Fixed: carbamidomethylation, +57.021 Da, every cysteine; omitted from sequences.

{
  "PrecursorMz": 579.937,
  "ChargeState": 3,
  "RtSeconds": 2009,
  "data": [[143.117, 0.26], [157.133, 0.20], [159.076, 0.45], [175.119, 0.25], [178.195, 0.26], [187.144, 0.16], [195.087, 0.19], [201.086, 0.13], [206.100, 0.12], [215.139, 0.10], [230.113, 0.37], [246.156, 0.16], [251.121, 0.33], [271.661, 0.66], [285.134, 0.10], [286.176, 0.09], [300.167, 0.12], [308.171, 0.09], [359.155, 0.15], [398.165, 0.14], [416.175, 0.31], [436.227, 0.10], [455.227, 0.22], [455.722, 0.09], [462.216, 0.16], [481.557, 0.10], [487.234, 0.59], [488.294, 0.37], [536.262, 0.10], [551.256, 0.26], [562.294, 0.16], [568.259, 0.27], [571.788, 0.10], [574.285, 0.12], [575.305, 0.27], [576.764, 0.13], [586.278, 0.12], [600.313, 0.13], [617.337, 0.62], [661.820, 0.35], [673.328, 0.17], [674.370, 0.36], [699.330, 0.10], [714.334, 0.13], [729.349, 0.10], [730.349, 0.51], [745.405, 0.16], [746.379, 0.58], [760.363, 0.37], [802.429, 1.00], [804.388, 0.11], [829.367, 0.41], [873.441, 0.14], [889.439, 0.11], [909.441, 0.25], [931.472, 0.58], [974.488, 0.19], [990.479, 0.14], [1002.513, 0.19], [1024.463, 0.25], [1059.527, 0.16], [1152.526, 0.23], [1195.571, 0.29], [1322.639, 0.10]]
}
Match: MFHGIQDYEENKAR (secure, 99%)
Formula: C75H112N22O24S; Calculated monoisotopic mass: 1736.7941 Da; Matched intensity: 43%; From protein: Phytanoyl-CoA dioxygenase, peroxisomal (PHYH, O14832); Protein's organism: Homo sapiens; Neutral mass: 1736.789 Da; Order not shown by the fragments: G4-I5, N11-K12
Matched peaks: 175.119 -> y1 | 246.156 -> y2 | 251.121 -> a2 | 300.167 -> y5-H2O^2 | 308.171 -> HGI internal | 398.165 -> b3-H2O | 416.175 -> b3 | 436.227 -> HGIQ internal | 455.227 -> y7^2 | 487.234 -> y12^3 | 488.294 -> y4 | 536.262 -> y13^3 | 576.764 -> y9^2 | 586.278 -> b5 | 600.313 -> y5-NH3 | 617.337 -> y5 | 661.820 -> y11^2 | 714.334 -> b6 | 729.349 -> y6-NH3 | 730.349 -> y12^2 | 746.379 -> y6 | 829.367 -> b7 | 909.441 -> y7 | 1024.463 -> y8 | 1152.526 -> y9 | 1322.639 -> y11
Probable second peptide in the scan: TGAEGAVLDEAK, 2+, precursor 580.79. Ions: 159.076 -> b2 | 230.113 -> b3 | 359.155 -> b4 | 462.216 -> y4 | 575.305 -> y5 | 674.370 -> y6 | 745.405 -> y7 | 802.429 -> y8 | 931.472 -> y9 | 1002.513 -> y10 | 1059.527 -> y11

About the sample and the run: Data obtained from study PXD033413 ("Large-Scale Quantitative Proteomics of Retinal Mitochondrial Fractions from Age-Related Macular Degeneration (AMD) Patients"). Sample: Homo sapiens. Recorded for this sample: material: retinal pigment epithelium, organelle-enriched fraction; clinical group: early AMD (Minnesota Grading System stage 2). The peptides come from proteins digested with trypsin. The instrument in this experiment was Orbitrap Fusion Lumos.